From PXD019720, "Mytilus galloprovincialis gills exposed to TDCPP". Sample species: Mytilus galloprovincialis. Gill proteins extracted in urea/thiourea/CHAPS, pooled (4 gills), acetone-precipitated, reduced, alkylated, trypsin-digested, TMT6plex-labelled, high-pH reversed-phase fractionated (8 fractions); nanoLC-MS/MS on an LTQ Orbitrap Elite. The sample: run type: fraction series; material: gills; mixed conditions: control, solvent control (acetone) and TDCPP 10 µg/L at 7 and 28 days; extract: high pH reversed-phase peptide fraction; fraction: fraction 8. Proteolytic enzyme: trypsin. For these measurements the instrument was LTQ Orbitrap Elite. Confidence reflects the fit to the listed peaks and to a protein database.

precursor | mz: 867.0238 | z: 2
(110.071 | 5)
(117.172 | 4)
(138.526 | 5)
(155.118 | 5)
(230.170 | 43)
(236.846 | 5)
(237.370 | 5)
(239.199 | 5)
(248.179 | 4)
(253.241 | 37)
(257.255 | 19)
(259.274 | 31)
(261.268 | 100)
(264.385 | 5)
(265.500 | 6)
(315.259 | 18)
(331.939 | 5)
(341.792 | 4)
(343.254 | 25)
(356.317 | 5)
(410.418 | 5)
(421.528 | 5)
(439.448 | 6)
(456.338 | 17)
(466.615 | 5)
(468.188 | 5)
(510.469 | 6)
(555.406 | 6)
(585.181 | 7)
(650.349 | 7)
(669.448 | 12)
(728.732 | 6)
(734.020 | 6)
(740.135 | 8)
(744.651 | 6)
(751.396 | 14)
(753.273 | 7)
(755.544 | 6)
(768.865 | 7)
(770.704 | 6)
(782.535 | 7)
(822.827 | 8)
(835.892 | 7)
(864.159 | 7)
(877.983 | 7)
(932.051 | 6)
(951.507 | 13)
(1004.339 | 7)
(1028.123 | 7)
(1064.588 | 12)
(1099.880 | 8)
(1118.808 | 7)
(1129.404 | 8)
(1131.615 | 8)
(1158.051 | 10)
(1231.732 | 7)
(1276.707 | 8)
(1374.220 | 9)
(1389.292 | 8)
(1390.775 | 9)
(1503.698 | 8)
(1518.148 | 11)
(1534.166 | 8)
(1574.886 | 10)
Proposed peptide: (tmt)-ILVLGGVTTNC(cam)K(tmt) (firm, 99%)
Modifications: a TMT 6/10/11-plex tag on the N-terminus, carbamidomethylation on C11 and a TMT 6/10/11-plex tag on K12 | Matched intensity: 22% | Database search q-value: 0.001 | From protein: Ankyrin repeat protein (MGAL_10B033061, A0A8B6ERH3) | Protein positions: 21-32 | Organism: Mytilus galloprovincialis | Measured neutral mass: 1732.033 Da | Stretches of unproven order: L4-G6, V7-T8, N10-K12
Marked peaks: 650.349 y3, 751.396 y4, 951.507 y6, 343.254 b1, 456.338 b2, 555.406 b3, 782.535 b6, 315.259 a1, 230.170 tag ion